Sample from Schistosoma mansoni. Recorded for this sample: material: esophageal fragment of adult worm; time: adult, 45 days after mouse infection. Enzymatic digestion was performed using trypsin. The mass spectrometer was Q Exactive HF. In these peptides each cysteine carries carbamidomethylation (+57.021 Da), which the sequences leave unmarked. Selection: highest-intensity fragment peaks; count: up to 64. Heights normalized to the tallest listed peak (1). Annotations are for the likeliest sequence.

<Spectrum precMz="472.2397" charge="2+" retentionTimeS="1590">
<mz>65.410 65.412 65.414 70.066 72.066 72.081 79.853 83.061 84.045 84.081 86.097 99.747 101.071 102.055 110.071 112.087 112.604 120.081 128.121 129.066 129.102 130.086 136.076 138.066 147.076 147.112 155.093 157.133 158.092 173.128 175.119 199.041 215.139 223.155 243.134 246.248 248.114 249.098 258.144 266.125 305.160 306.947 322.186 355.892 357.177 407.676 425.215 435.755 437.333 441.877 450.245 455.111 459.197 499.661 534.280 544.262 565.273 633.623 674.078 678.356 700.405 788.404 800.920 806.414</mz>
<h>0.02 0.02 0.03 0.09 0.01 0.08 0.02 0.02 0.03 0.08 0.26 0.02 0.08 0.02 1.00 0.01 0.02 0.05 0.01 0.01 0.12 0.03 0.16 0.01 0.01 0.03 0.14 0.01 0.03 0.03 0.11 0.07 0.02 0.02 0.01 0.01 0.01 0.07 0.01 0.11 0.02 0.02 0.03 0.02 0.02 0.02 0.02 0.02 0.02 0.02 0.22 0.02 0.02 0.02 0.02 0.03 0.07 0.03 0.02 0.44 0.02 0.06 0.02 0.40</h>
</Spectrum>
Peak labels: 175.119 [y1], 322.186 [y2], 450.245 [y3], 565.273 [y4], 678.356 [y5], 806.414 [y6], 266.125 [b2], 158.092 [y1-17], 305.160 [y2-17], 788.404 [y6-18], 248.114 [b2-18], 249.098 [b2-17], 357.177 [internal QLD], 84.045 [Q-17 immonium], 86.097 [L/I immonium], 101.071 [Q immonium], 110.071 [H immonium], 112.087 [R-17 immonium], 120.081 [F immonium]
Possible sequences:
1. HQLDQFR, almost certain
PTMs: none
Theoretical neutral mass: 942.4672 Da
Mass error: -2.5 ppm
Matched intensity: 67%
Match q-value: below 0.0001
Protein: ATP synthase subunit d, mitochondrial (G4LYX7)
Species: Schistosoma mansoni
Observed mass: 942.465 Da